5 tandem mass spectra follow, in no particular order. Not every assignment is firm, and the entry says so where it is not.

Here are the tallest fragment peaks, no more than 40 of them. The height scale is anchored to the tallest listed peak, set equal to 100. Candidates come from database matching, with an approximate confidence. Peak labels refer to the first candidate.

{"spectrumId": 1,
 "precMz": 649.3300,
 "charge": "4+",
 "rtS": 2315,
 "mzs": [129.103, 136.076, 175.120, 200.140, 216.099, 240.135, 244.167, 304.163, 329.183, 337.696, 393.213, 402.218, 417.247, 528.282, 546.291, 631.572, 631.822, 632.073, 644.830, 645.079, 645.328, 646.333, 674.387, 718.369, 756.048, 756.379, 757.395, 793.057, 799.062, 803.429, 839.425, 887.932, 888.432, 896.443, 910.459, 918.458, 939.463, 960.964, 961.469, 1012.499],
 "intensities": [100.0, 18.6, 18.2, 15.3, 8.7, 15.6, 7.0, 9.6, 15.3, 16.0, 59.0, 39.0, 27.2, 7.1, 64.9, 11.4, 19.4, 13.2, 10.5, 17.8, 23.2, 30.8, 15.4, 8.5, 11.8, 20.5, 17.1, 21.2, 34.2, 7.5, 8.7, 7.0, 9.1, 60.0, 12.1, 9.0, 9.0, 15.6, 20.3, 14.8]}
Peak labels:
136.076  Y immonium
175.120  y1
200.140  b2
240.135  b6 3+
304.163  y2
329.183  b3
337.696  y5 2+
393.213  y6-H2O 2+
402.218  y6 2+
417.247  y3
528.282  y4-H2O
546.291  y4
631.572  y19 4+
631.822  y19 4+ isotope
632.073  y19 4+ 2nd isotope
644.830  p-H2O 4+
645.079  p-NH3 4+
645.328  p-NH3 4+ isotope
674.387  y5
756.048  y17 3+
756.379  y17 3+ isotope
757.395  b12 2+
799.062  y18 3+
803.429  y6
887.932  b14-NH3 2+
888.432  y13 2+
896.443  b14 2+
918.458  y7
960.964  b15 2+
961.469  b15 2+ isotope
1012.499  y15 2+
ID: AKENKFTVREFYYDEKEIER
Probability: 99%
Alternative assignments: nothing close
Error: +3.7 ppm
Explained intensity: 76%
Protein match: V-type proton ATPase subunit C 2 (ATP6V1C2, Q8NEY4)
Neutral mass: 2593.291 Da

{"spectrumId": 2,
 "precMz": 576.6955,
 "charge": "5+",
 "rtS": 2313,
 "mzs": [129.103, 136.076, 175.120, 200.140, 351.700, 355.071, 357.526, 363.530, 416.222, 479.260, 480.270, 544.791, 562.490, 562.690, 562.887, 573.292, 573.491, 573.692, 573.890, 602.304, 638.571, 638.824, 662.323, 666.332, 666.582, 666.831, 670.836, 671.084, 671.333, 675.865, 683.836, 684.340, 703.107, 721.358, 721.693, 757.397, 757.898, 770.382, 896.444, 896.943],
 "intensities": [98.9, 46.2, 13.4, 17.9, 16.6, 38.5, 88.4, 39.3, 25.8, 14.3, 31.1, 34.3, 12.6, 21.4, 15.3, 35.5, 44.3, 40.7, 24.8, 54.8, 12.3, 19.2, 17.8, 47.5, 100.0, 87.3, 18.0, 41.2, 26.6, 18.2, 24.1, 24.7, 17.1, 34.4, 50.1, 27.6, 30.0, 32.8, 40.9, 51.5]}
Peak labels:
136.076  Y immonium
175.120  y1
200.140  b2
351.700  y5 2+
363.530  y8 3+
416.222  y6 2+
480.270  y7 2+
544.791  y8 2+
562.490  y21 5+
562.690  y21 5+ isotope
562.887  y21 5+ 2nd isotope
573.292  p-NH3 5+
573.491  p-NH3 5+ isotope
573.692  p-NH3 5+ 2nd isotope
573.890  p-NH3 5+ 3rd isotope
602.304  y9 2+
675.865  b11 2+
683.836  y10 2+
684.340  y10 2+ isotope
721.358  y16 3+
721.693  y16 3+ isotope
757.397  b12 2+
757.898  b12 2+ isotope
770.382  y17 3+
896.444  b14 2+
896.943  b14 2+ isotope
ID: AKENKFTVREFYYDEKEIERER
Probability: 99%
Alternative assignments: nothing close
Error: +5.6 ppm
Explained intensity: 56%
Protein match: V-type proton ATPase subunit C 2 (ATP6V1C2, Q8NEY4)
Neutral mass: 2878.441 Da

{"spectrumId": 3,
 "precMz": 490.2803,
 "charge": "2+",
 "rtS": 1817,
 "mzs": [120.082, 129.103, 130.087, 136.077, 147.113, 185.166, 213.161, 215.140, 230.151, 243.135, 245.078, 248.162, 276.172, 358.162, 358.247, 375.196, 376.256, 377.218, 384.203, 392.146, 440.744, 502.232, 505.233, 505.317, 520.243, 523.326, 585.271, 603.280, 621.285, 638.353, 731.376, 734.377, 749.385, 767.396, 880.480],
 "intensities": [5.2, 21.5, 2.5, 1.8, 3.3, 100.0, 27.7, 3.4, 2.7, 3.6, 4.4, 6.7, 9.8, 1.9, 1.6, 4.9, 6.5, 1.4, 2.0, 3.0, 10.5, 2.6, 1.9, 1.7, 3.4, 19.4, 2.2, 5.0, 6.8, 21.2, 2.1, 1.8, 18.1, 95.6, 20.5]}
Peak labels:
120.082  F immonium
129.103  y1-H2O
130.087  y1-NH3
147.113  y1
185.166  a2
213.161  b2
215.140  IE-CO internal
230.151  y2-H2O
243.135  IE internal
245.078  ED internal
248.162  y2
276.172  FK internal
358.162  IED internal
358.247  y3-H2O
375.196  y6-H2O 2+
376.256  y3
377.218  FKT internal
384.203  y6 2+
392.146  EDF internal
440.744  y7 2+
505.233  IEDF internal
505.317  y4-H2O
520.243  EDFK internal
523.326  y4
638.353  y5
749.385  y6-H2O
767.396  y6
880.480  y7
ID: VIEDFKTK
Probability: 99%
Alternative assignments: nothing close
Error: +7.6 ppm
Explained intensity: 95%
Protein match: V-type proton ATPase subunit C 2 (ATP6V1C2, Q8NEY4)
Neutral mass: 978.546 Da

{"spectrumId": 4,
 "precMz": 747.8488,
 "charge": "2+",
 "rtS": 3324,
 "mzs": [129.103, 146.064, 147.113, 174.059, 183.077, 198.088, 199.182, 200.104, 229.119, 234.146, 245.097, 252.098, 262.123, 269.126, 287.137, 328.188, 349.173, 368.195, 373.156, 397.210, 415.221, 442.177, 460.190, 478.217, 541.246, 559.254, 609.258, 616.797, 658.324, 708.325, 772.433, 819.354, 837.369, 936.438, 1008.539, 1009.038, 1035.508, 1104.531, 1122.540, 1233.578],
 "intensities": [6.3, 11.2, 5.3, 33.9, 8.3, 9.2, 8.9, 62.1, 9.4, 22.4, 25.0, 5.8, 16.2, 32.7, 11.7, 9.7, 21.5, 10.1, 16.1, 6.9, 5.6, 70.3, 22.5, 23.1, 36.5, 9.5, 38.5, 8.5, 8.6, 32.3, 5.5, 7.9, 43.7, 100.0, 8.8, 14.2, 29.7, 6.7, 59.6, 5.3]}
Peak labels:
129.103  y1-H2O
146.064  a1
147.113  y1
174.059  b1
200.104  AQ internal
229.119  VE internal
234.146  y2
245.097  b2
269.126  AQS-H2O internal
287.137  AQS internal
328.188  VVE internal
349.173  y3
373.156  b3
415.221  SVVE internal
442.177  b4-H2O
460.190  b4
478.217  y4
541.246  b5-H2O
559.254  b5
609.258  y5
616.797  y11-H2O 2+
658.324  b6
708.325  y6
819.354  y7-H2O
837.369  y7
936.438  y8
1035.508  y9
1104.531  y10-H2O
1122.540  y10
1233.578  y11-NH3
ID: (ac)-MAQSVVEVMEDSK
Probability: 99%
Alternative assignments: nothing close
Error: +5.9 ppm
Explained intensity: 89%
Protein match: V-type proton ATPase subunit C 2 (ATP6V1C2, Q8NEY4)
Neutral mass: 1493.683 Da

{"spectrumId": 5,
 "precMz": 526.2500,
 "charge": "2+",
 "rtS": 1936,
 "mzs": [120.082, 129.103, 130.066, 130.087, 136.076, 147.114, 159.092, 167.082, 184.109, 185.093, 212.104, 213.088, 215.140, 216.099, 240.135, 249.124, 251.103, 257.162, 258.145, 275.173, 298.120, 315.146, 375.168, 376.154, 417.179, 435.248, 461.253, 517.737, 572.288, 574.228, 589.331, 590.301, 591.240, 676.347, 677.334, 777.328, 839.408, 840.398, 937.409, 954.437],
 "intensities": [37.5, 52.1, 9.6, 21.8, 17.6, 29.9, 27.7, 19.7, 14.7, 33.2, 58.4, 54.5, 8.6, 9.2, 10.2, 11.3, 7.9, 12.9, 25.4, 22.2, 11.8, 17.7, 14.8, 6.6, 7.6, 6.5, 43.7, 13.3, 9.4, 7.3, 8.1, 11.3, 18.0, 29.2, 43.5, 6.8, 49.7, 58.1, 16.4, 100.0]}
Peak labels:
129.103  y1-H2O
130.087  y1-NH3
136.076  Y immonium
147.114  y1
159.092  W immonium
184.109  a2
212.104  b2
251.103  YS internal
257.162  y2-H2O
258.145  y2-NH3
275.173  y2
315.146  WQ internal
375.168  b3
461.253  y3
517.737  p-NH3 2+
572.288  y4-H2O
590.301  y4
591.240  b5
677.334  y5
777.328  b6
840.398  y6
937.409  y7-NH3
954.437  y7
ID: PNYSQ(deam)WQK
Probability: 80%
Alternative assignments: PN(deam)YSQWQK - 20%
Protein match: V-type proton ATPase subunit C 2 (ATP6V1C2, Q8NEY4)
Neutral mass: 1050.485 Da

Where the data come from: Organism: Homo sapiens. The peptides result from digestion with trypsin. Tandem mass spectra were obtained by HCD.